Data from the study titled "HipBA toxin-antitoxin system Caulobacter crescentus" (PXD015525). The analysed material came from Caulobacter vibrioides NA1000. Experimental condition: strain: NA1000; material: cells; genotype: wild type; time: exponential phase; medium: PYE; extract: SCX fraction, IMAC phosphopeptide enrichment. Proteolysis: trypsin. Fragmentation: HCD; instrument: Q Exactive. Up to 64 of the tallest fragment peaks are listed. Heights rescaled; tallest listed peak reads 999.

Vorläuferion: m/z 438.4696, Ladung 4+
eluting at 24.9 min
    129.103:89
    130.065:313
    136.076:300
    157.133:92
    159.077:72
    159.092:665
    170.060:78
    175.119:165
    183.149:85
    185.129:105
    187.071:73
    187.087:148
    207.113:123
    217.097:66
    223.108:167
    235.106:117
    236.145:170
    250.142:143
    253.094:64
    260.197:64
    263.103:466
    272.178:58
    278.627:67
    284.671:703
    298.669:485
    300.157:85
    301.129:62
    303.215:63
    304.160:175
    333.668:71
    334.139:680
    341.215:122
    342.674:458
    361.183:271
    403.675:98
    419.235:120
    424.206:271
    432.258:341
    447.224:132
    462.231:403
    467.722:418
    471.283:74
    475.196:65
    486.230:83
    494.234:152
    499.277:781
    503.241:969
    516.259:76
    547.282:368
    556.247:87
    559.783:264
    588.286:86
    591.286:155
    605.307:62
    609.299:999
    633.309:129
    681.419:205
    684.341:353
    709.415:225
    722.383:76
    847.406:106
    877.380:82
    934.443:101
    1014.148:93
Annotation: y2 = 303.22, y3 = 432.26, y4 = 547.28, y5 = 684.34, y5^2+ = 342.67, y6 = 847.41, y6^2+ = 424.21, y7 = 934.44, y7^2+ = 467.72, y8^2+ = 503.24, y9^2+ = 559.78, b2 = 263.10, b3 = 334.14, b4 = 447.22, b5 = 633.31, y1-18 = 129.10, y5-18^2+ = 333.67, y8-18^2+ = 494.23, a2 = 235.11, a5 = 605.31, int AL-28 = 157.13, int AS = 159.08, int AL = 185.13, int DA = 187.07, int HD = 253.09, int DAL = 300.16, int YH = 301.13, immonium Y = 136.08, immonium W = 159.09
Best hit: FDALWLASYHDERK
Estimated probability: 99%
Theoretical neutral mass: 1749.8475 Da; Share of listed intensity explained: 50%; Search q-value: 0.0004; Protein match: Hypoxanthine-guanine phosphoribosyltransferase (CCNA_02297, A0A0H3CA25); Protein positions: 81-94; Organism: Caulobacter vibrioides; Precursor neutral mass: 1749.849 Da